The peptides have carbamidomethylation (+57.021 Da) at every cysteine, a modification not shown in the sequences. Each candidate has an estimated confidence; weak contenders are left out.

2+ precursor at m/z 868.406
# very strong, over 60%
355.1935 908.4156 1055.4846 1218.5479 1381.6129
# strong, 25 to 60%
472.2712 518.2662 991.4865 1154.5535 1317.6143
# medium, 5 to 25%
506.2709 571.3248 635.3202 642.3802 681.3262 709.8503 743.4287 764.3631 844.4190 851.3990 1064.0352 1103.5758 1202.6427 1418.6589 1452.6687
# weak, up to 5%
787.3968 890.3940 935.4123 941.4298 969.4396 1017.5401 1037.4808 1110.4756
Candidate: (fo)-ALAAYYFGSEEAM(ox)IR
Chance of being right: 0.90
Formula: C78H114N18O25S
Intensity explained: 72%
Precursor neutral mass: 1734.797 Da
Order taken from the database: A1-A4, E11-R15
What each peak is: 518.2662 -> b5; 571.3248 -> y5-CH4SO; 635.3202 -> y5; 681.3262 -> b6; 764.3631 -> y6; 787.3968 -> y7-CH4SO; 844.4190 -> y8-CH4SO; 851.3990 -> y7; 908.4156 -> y8; 991.4865 -> y9-CH4SO; 1037.4808 -> y9-H2O; 1055.4846 -> y9; 1154.5535 -> y10-CH4SO; 1218.5479 -> y10; 1317.6143 -> y11-CH4SO; 1381.6129 -> y11

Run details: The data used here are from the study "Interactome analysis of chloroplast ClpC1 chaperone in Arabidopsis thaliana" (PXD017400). The sample was sourced from Arabidopsis thaliana. The sample: material: rosette leaf, StrepTactin affinity eluate. The peptides come from proteins digested with trypsin. MS instrument: Q Exactive.